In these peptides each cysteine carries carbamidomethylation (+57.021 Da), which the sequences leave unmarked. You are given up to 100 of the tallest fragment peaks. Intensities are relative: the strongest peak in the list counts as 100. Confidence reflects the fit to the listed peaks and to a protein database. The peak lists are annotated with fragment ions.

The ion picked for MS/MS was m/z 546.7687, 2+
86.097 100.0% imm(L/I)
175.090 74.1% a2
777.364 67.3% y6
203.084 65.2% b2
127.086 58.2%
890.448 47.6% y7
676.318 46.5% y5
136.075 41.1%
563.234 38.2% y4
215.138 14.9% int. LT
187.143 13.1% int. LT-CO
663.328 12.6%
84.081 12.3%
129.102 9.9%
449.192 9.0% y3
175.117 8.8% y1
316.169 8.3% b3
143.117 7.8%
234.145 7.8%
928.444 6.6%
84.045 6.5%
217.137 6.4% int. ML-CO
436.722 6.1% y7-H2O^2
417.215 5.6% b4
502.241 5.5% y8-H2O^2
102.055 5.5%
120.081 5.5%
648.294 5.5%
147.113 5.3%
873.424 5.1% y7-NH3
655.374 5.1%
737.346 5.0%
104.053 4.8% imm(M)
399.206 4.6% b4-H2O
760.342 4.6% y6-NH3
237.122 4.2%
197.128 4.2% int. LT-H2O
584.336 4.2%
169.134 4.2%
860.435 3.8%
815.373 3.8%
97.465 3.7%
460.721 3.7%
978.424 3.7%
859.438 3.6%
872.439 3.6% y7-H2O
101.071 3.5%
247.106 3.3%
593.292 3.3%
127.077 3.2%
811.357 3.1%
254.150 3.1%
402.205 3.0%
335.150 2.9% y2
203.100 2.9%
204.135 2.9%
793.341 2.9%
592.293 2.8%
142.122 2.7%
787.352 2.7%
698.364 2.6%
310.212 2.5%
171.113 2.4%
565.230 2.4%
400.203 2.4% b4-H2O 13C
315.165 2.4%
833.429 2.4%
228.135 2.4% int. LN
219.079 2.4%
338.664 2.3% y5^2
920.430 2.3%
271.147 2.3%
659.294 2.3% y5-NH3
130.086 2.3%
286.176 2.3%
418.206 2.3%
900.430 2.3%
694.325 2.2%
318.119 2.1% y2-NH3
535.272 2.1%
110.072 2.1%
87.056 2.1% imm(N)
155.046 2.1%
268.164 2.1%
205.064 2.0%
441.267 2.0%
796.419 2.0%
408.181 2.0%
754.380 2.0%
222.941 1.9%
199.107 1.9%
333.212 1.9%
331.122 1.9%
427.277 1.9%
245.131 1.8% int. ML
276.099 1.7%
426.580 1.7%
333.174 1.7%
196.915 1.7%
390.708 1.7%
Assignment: AMLTLNNCR - near certain, 99%
Elemental formula: C43H77N15O14S2 | Mass error: +1.2 ppm | Matched intensity: 62% | Source protein: Fanconi anemia group D2 protein (FANCD2, Q9BXW9) | Order not fixed by the main ion series: A1-M2

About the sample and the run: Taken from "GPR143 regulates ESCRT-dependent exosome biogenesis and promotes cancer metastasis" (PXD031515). In terms of species, the sample is from Homo sapiens. Spectrometer: Q Exactive.